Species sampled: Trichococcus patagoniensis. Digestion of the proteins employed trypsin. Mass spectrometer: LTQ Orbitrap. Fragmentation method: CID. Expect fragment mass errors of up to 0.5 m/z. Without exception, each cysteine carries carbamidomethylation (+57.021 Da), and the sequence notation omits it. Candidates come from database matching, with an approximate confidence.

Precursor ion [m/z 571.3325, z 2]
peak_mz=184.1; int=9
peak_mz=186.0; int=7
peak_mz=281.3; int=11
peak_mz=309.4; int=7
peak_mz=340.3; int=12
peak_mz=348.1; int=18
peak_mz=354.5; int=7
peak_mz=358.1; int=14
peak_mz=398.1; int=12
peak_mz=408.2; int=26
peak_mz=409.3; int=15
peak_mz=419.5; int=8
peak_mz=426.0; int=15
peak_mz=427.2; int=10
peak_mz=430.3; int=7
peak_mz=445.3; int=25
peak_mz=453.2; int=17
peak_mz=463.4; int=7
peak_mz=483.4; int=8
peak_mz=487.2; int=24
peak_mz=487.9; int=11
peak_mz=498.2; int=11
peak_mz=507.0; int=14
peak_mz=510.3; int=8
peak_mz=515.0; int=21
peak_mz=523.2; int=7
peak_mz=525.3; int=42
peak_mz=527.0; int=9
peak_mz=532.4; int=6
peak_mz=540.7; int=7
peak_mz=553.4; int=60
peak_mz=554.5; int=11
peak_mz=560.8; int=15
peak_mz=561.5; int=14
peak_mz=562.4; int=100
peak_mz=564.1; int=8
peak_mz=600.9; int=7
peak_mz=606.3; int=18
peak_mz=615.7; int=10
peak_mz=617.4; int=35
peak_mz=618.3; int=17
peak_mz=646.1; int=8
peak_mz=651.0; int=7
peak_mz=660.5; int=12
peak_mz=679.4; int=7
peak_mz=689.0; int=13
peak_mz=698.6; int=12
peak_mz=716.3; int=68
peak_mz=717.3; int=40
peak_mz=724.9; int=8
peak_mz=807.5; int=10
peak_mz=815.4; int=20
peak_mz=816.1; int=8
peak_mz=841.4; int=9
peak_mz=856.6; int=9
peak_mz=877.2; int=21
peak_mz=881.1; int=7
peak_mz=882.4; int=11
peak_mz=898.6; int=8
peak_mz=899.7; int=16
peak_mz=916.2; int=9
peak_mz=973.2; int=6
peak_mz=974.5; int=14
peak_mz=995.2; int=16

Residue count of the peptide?
12 amino acid residues.

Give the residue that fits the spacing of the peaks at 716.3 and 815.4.
The step is 99.1; valine (V) has residue mass 99.1 and matches it.

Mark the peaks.
309.4	y_6++
398.1	a_5+
408.2	b_5-H2O+ or y_8++
445.3	y_4+
487.2	y_10++
525.3	b_6+
562.4	p-H2O++
617.4	y_6+
618.3	y_6+ M+1
679.4	b_8-H2O+
716.3	y_7+
717.3	y_7+ M+1
815.4	y_8+
882.4	b_10+
898.6	y_9-H2O+

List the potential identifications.
1. PAGTVVGDGKIK, probability 99%

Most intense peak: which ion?
The ion p-H2O++ accounts for m/z 562.4: the whole peptide after loss of water.

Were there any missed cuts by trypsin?
The peptide has 1, after K10.

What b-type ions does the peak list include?
b6 and b10.